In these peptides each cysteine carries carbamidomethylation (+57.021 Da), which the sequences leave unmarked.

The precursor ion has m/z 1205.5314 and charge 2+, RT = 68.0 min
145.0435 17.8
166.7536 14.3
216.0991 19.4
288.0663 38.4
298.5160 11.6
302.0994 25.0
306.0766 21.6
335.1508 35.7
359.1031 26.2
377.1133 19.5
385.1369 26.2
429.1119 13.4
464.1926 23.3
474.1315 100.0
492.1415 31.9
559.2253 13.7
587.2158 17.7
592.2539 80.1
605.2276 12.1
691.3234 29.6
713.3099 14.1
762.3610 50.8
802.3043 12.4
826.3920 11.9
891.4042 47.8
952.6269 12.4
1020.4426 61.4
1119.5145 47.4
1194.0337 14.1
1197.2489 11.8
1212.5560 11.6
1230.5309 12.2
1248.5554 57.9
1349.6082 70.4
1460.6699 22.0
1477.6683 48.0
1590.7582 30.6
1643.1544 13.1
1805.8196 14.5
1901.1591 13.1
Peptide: (carb)-M(ox)DADLSQLQTEVEEAVQECR, confident, 99%
PTMs: carbamylation on the N-terminus and oxidation on M1
Chemical formula: C95H156N28O41S2
Monoisotopic mass: 2409.0424 Da
Precursor mass error: +2.4 ppm
Share of listed intensity explained: 80%
Source protein: Myosin-7 (MYH7, P12883)
Residues: 1730-1749
Taxon: Homo sapiens
Measured neutral mass: 2409.048 Da
Residues whose order the peaks leave open: M1-D2, S6-Q7, C19-R20
Fragment matches: internal-SQ (216.10) | b2-H2O (288.07) | internal-DAD (302.10) | b2 (306.08) | y2 (335.15) | b3-H2O (359.10) | b3 (377.11) | y3 (464.19) | b4-H2O (474.13) | b4 (492.14) | b5-H2O (587.22) | y4 (592.25) | b5 (605.23) | y5 (691.32) | y6 (762.36) | b7-H2O (802.30) | y7 (891.40) | y8 (1020.44) | y9 (1119.51) | y10 (1248.56) | y11 (1349.61) | y12 (1477.67) | y13 (1590.76) | y15 (1805.82)

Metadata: The specimen is from Homo sapiens. Experimental condition: clinical group: histologically normal; time: adult; material: heart; extract: basic reversed-phase peptide fractionation; method: basic reversed-phase fractionation, LTQ Orbitrap Velos; fraction: 26. Protease used: trypsin. Method used for fragmentation: HCD.